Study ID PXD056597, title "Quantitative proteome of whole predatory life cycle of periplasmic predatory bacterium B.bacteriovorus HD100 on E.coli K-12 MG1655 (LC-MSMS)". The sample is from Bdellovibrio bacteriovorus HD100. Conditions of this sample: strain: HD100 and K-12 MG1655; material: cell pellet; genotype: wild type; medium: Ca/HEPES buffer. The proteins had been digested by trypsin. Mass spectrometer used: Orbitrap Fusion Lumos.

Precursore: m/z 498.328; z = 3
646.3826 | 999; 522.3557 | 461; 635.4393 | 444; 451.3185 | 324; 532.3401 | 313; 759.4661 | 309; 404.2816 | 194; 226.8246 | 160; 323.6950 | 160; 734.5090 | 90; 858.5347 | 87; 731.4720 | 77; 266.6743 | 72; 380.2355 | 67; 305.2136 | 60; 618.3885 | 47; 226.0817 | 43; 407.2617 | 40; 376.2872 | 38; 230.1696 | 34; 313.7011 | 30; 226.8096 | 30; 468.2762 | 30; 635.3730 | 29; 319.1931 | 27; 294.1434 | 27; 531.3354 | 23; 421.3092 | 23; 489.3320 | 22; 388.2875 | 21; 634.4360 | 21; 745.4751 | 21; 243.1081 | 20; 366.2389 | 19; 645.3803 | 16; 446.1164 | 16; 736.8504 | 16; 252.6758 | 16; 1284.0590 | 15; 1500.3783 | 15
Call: (+304.21)-VQNLVLAK(+304.21)
Chance of being right: 0.99
Modified residues: a TMTpro tag on the N-terminus and a TMTpro tag on K8
Calculated mass: 1491.9634 Da
Cleavages seen: 7 of 7
Protein: Adventurous gliding motility protein R (B9G79_11415, A0A1Z3N9N5)
Measured neutral mass: 1491.962 Da
Ions assigned:
646.3826 | 999 (b3); 522.3557 | 461 (y2); 635.4393 | 444 (y3); 451.3185 | 324 (y1); 532.3401 | 313 (b2); 759.4661 | 309 (b4); 404.2816 | 194 (b1); 226.8246 | 160 (n/a); 323.6950 | 160 (n/a); 734.5090 | 90 (y4); 858.5347 | 87 (b5); 731.4720 | 77 (a4); 266.6743 | 72 (n/a); 380.2355 | 67 (n/a); 305.2136 | 60 (cleaved tag); 618.3885 | 47 (a3); 226.0817 | 43 (n/a); 407.2617 | 40 (n/a); 376.2872 | 38 (a1); 230.1696 | 34 (n/a); 313.7011 | 30 (n/a); 226.8096 | 30 (n/a); 468.2762 | 30 (n/a); 635.3730 | 29 (n/a); 319.1931 | 27 (n/a); 294.1434 | 27 (n/a); 531.3354 | 23 (n/a); 421.3092 | 23 (n/a); 489.3320 | 22 (n/a); 388.2875 | 21 (n/a); 634.4360 | 21 (n/a); 745.4751 | 21 (n/a); 243.1081 | 20 (QN internal); 366.2389 | 19 (n/a); 645.3803 | 16 (n/a); 446.1164 | 16 (n/a); 736.8504 | 16 (n/a); 252.6758 | 16 (n/a); 1284.0590 | 15 (n/a); 1500.3783 | 15 (n/a)